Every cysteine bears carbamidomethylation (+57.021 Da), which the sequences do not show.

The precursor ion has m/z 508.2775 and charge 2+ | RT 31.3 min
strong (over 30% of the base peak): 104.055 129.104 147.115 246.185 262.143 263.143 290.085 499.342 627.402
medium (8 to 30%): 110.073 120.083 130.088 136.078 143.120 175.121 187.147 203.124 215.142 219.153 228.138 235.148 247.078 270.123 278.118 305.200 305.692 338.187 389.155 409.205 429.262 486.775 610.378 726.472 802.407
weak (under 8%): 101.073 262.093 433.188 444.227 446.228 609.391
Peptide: [Carbamyl]-DMVQPVKR
Match probability: 80%
Also possible: none of these (20%)
Precursor neutral mass: 1014.540 Da
Interpreted peaks: y4 499.34; immonium M 104.06; b2 290.09; y5 627.40; y1 175.12; y6 726.47; b3 389.16; internal VQ 228.14; y5-17 610.38; y5-17^2+ 305.69; y7^2+ 429.26; immonium Q 101.07

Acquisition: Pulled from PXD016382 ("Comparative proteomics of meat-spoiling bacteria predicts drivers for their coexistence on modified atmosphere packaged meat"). Sample details: material: bacterial cells; medium: meat simulation medium; time: exponential growth phase. Digestion protease: trypsin. Acquired on Q Exactive HF-X with HCD.